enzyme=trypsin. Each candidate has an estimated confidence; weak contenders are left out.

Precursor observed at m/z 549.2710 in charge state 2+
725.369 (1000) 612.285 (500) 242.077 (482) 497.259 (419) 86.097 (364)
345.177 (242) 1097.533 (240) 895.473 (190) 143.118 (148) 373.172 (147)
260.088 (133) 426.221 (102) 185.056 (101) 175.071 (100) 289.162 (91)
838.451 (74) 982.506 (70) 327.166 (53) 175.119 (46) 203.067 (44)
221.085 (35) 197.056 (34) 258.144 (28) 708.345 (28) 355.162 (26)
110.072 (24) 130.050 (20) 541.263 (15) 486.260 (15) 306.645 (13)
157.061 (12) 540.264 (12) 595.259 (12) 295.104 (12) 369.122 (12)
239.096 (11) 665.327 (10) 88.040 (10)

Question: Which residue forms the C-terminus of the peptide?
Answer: Arginine, written R.

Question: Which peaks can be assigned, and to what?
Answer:
- y1 +R, 175.12
- y2 +N, 289.16
- y3 +H, 426.22
- y4 +A, 497.26
- y5 +D, 612.29
- y5++, 306.65
- y6 +L, 725.37
- y7 +I, 838.45
- y8 +G, 895.47
- y9 +S, 982.51
- b2 +DS, 203.07
- b3 +G, 260.09
- b4 +I, 373.17
- b5 +L, 486.26
- y5-NH3, 595.26
- y6-NH3, 708.35
- b2-H2O, 185.06
- b3-H2O, 242.08
- b4-H2O, 355.16
- a1, 88.04
- a2, 175.07
- a4, 345.18
- prec-H2O++, 540.26
- prec, 1097.53
- internal-SGI, 258.14
- imm(L/I), 86.10
- imm(H), 110.07

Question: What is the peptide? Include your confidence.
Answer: DSGILDAHNR - 99%

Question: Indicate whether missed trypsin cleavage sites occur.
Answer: No site was missed.

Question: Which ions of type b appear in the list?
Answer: b2, b3, b4 and b5.

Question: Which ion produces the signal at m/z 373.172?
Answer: m/z 373.172 is b4: the first 4 residues (DSGI), charge 1+.